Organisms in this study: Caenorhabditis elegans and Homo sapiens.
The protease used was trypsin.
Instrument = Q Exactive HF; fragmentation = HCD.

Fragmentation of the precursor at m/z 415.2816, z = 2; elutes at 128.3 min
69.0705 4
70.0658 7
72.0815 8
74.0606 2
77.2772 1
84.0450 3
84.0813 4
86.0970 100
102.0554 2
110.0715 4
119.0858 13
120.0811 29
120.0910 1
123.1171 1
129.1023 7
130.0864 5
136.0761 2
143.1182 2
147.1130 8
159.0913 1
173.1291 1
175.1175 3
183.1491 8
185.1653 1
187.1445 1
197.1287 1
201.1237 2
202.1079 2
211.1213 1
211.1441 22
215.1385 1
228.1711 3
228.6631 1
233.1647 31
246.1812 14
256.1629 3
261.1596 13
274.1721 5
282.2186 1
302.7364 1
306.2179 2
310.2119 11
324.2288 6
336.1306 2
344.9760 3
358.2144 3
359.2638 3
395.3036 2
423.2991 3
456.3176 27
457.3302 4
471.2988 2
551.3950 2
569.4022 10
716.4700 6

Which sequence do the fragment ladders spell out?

The uncharged mass of the precursor at m/z 415.2816 (2+) is 828.549 Da.

y series, reading in from the C-terminus, initial value water plus a proton (19.018):
y1 147.1130: +128.0952 = K
y2 246.1812: +99.0682 = V
y3 359.2638: +113.0826 = L/I
y4 456.3176: +97.0538 = P
y5 569.4022: +113.0846 = L/I
y6 716.4700: +147.0678 = F
How far from the last y ion to MH+? 113.09 = L/I

b ladder from the N-terminus, baseline proton = 1.007:
b2 261.1596: +260.1523 = perhaps F + L/I (order unknown)
b4 471.2988: +210.1392 = perhaps L/I + P (order unknown)
(MH+ - H2O) less the final b ion: 340.25 = residues left unassigned

The peptide matched here is IFLPLVK; its mass is calculated as 828.547 Da. The mass differences alone cannot distinguish L from I.

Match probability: 99%
Peak labels: 86.0970 = immonium L/I; 233.1647 = a2+; 120.0811 = immonium F; 456.3176 = y4+; 211.1441 = int(LP); 246.1812 = y2+; 261.1596 = b2+; 310.2119 = int(PLV); 569.4022 = y5+; 183.1491 = int(LP-CO); 147.1130 = y1+; 72.0815 = immonium V; 129.1023 = y1-H2O+; 70.0658 = immonium P; 324.2288 = int(LPL); 716.4700 = y6+; 130.0864 = y1-NH3+; 84.0813 = immonium K-NH3; 358.2144 = int(FLP); 359.2638 = y3+; 423.2991 = int(LPLV); 228.1711 = y2-H2O+; 471.2988 = b4+; 228.6631 = y4++